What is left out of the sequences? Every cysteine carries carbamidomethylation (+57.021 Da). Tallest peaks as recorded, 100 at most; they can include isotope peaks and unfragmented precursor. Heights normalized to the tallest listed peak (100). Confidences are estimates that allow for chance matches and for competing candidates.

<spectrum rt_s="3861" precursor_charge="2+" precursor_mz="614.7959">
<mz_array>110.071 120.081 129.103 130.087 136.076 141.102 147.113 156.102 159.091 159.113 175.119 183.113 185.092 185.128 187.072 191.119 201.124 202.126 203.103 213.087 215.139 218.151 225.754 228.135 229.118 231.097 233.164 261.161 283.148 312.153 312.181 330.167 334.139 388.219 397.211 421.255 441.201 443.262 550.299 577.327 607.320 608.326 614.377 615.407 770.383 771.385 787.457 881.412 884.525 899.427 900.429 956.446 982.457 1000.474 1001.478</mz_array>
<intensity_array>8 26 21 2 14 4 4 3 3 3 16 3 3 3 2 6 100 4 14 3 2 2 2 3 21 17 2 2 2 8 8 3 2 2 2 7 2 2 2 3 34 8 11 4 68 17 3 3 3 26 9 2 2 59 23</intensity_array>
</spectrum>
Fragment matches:
175.119,y1+ +R
421.255,y3+ +FV
550.299,y4+ +E
607.320,y5+ +G
770.383,y6+ +Y
899.427,y7+ +E
1000.474,y8+ +T
229.118,b2+ +DI
330.167,b3+ +T
881.412,y7-H2O+
982.457,y8-H2O+
312.153,b3-H2O+
441.201,b4-H2O+
201.124,a2+
187.072,int(GE)
203.103,int(TE-CO)
213.087,int(TE-H2O)
215.139,int(IT)
231.097,int(TE)
334.139,int(GEF)
120.081,F immonium
136.076,Y immonium
202.126,a2+ isotope
608.326,y5+ isotope
771.385,y6+ isotope
900.429,y7+ isotope
1001.478,y8+ isotope
Call: DITEYGEFVR 99%
Calculated mass: 1227.5772 Da; Mass error: +0.1 ppm; Explained intensity: 81%; Bond coverage: 7 of 9; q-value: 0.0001; Order taken from the database: D1-I2, F8-V9

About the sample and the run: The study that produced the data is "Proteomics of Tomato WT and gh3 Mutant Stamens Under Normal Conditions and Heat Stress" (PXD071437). The sample derives from Solanum lycopersicum. Recorded for this sample: strain: Micro-Tom; material: stamens from 10 mm floral buds. Peptides were produced with trypsin as the protease. Instrument for these spectra: Q Exactive.